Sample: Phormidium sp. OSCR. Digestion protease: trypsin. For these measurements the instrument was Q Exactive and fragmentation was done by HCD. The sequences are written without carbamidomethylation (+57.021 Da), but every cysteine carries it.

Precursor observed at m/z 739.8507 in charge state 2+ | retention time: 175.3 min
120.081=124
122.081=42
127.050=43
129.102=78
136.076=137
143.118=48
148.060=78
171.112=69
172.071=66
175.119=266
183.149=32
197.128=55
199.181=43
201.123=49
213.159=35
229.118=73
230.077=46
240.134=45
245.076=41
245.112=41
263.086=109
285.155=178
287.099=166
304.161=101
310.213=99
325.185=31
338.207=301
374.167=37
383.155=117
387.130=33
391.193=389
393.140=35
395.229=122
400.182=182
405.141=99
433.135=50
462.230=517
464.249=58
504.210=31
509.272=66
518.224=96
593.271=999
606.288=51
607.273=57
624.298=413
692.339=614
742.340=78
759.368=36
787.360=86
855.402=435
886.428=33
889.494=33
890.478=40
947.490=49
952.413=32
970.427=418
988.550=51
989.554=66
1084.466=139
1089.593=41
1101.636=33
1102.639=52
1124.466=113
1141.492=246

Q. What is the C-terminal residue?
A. Arginine (R)

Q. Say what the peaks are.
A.
- Y immonium, 136.08
- internal LG-28, 143.12
- internal LG, 171.11
- internal GN, 172.07
- y1, 175.12
- a2, 197.13
- internal ND, 230.08
- internal LGN, 285.16
- internal GND, 287.10
- y2, 304.16
- a3, 310.21
- b3, 338.21
- y3-17, 374.17
- y3, 391.19
- internal NDY, 393.14
- b4, 395.23
- internal LGND, 400.18
- y4, 462.23
- b5, 509.27
- y5, 593.27
- b6-18, 606.29
- b6-17, 607.27
- b6, 624.30
- y6, 692.34
- a7, 759.37
- b7, 787.36
- y7, 855.40
- b8, 886.43
- y8-18, 952.41
- y8, 970.43
- y9, 1084.47
- y10-17, 1124.47
- y10, 1141.49

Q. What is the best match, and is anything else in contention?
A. (pyro)-QLLGNDYVMASER
ID confidence: 99%
Lower-ranked matches: none